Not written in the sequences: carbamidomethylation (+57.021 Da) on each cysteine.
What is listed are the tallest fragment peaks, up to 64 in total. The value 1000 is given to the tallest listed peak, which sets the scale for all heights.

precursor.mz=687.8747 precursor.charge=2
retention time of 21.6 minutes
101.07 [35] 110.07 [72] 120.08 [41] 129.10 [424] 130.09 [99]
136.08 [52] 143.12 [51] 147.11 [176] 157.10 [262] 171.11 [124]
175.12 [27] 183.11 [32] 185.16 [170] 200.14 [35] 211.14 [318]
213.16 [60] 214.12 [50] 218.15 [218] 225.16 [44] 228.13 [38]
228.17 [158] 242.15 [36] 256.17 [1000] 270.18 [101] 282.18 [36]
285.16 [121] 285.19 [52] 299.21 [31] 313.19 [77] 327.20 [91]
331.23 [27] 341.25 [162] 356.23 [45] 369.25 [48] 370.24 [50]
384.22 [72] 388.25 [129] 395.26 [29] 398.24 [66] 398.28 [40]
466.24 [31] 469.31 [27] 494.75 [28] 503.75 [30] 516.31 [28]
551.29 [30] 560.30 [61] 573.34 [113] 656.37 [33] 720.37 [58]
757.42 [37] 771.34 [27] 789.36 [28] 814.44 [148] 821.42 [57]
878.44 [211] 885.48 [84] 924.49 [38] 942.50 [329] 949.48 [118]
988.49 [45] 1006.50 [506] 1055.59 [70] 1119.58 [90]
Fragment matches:
147.11: y1+
218.15: y2+
331.23: y3+
388.25: y4+
516.31: y5+
573.34: y6+
720.37: y7+
821.42: y8+
878.44: y9+
949.48: y10+
1006.50: y11+
503.75: y11++
1119.58: y12+
560.30: y12++
157.10: b2+
256.17: b3+
369.25: b4+
130.09: y1-NH3+
200.14: y2-H2O+
370.24: y4-H2O+
656.37: y7-CH4SO+
757.42: y8-CH4SO+
814.44: y9-CH4SO+
885.48: y10-CH4SO+
466.24: y10-H2O++
942.50: y11-CH4SO+
988.49: y11-H2O+
494.75: y11-H2O++
1055.59: y12-CH4SO+
551.29: y12-H2O++
129.10: a2+
228.17: a3+
341.25: a4+
143.12: int. IG-CO
171.11: int. IG
185.16: int. VI-CO
213.16: int. VI
242.15: int. IGA
270.18: int. GVI
327.20: int. GVIG
101.07: imm. Q
Top hit: VGVIGAGTM[Oxidation]GQGIAK, very high
Theoretical neutral mass: 1373.7337 Da; Cleavages seen: 13 of 14; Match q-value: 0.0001; Observed mass: 1373.735 Da

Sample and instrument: organism=Roseburia intestinalis L1-82. Proteolytic enzyme: trypsin. The instrument in this experiment was Q Exactive; ions were fragmented by HCD.